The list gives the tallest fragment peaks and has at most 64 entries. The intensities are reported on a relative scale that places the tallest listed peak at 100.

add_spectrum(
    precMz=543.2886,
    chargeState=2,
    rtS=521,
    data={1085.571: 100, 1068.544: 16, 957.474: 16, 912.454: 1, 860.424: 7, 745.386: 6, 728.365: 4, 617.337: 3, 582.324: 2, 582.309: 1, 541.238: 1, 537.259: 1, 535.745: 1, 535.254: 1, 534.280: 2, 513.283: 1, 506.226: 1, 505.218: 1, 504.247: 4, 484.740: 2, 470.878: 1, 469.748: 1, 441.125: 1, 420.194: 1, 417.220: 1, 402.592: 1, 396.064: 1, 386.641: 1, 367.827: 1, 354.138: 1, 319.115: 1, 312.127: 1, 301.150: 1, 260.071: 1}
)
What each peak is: 417.22 (y4); 504.25 (y5 +S); 617.34 (y6 +L); 745.39 (y7 +Q); 860.42 (y8 +D); 957.47 (y9 +P); 582.32 (b5); 728.37 (y7-NH3); 534.28 (prec-H2O^2+); 1085.57 (prec)
Sequence: KPDQLSGGQR - 0.99
Modifications: none | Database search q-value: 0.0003 | Source protein: Spermidine/putrescine import ATP-binding protein PotA (potA, A0A0H3CCT0) | Residues whose order the peaks leave open: G7-R10

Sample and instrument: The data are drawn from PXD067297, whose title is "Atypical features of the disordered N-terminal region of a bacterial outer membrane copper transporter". The sample was obtained from Caulobacter vibrioides NA1000. The digestion used trypsin. MS/MS acquired on timsTOF Pro.